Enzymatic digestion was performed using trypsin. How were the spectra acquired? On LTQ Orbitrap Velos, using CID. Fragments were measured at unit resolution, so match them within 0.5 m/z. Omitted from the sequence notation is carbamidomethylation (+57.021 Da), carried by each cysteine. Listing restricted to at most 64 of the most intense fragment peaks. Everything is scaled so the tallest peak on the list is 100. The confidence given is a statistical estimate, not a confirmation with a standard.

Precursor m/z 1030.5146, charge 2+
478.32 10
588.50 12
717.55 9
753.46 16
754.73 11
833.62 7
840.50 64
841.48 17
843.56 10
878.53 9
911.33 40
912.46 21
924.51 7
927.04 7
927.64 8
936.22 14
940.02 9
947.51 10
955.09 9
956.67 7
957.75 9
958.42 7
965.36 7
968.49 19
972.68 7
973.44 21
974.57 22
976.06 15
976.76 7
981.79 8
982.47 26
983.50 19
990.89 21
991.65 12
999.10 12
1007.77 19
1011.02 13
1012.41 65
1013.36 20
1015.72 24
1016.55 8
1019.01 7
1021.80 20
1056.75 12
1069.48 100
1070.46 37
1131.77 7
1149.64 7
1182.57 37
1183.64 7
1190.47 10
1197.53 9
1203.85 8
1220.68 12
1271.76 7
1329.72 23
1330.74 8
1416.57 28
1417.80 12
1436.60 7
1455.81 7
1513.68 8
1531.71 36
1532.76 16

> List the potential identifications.
* TSLNIDSFISAASFQETTK (prob. 0.99)

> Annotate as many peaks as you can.
478.32 [y4], 753.46 [y6], 840.50 [y7], 841.48 [y7 isotope], 878.53 [b8], 911.33 [y8], 912.46 [y8 isotope], 927.64 [y17-H2O(2+)], 965.36 [y9-NH3], 973.44 [b9-H2O], 974.57 [b9-NH3], 982.47 [y9], 983.50 [y9 isotope], 1021.80 [p-H2O(2+)], 1069.48 [y10], 1070.46 [y10 isotope], 1149.64 [b11], 1182.57 [y11], 1183.64 [y11 isotope], 1220.68 [b12], 1329.72 [y12], 1330.74 [y12 isotope], 1416.57 [y13], 1436.60 [b14-H2O], 1513.68 [y14-H2O], 1531.71 [y14], 1532.76 [y14 isotope]

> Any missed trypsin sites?
No site was missed.

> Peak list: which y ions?
y4, y6, y7, y8, y9, y10, y11, y12, y13 and y14.